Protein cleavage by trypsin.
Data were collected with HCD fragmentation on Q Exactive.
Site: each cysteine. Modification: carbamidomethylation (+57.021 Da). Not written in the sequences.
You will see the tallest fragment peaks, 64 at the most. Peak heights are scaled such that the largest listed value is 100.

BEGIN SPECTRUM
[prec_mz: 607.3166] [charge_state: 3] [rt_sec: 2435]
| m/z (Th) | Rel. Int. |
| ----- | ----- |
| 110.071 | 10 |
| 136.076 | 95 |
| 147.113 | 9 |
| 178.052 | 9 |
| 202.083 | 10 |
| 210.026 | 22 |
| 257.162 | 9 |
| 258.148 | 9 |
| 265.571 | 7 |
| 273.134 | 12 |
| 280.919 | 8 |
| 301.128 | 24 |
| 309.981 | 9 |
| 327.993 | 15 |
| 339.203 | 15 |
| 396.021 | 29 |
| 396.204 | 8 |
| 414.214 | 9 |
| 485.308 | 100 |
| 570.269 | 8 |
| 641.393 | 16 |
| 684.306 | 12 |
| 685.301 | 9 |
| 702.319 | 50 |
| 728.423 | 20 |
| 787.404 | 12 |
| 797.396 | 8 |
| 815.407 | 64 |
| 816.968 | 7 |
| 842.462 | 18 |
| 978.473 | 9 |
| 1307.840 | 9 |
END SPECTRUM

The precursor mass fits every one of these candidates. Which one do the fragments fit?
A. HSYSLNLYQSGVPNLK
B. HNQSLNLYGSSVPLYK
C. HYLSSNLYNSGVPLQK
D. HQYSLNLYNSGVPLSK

HYLSSNLYNSGVPLQK, listed as C. Match counts for b and y ions: 5 for A, 1 for B, 10 for C and 1 for D.

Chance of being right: 99%
Annotated peaks:
| m/z | ion |
|---|---|
| 485.31 | y4 |
| 136.08 | imm. Y |
| 815.41 | b7 |
| 702.32 | b6 |
| 301.13 | b2 |
| 728.42 | y7 |
| 842.46 | y8 |
| 641.39 | y6 |
| 339.20 | PLQ internal |
| 273.13 | a2 |
| 684.31 | b6-H2O |
| 787.40 | a7 |
| 202.08 | SN internal |
| 110.07 | imm. H |
| 978.47 | b8 |
| 147.11 | y1 |
| 257.16 | y2-H2O |
| 258.15 | y2-NH3 |
| 685.30 | b6-NH3 |
| 414.21 | b3 |
| 396.20 | b3-H2O |
| 570.27 | b5-H2O |
| 797.40 | b7-H2O |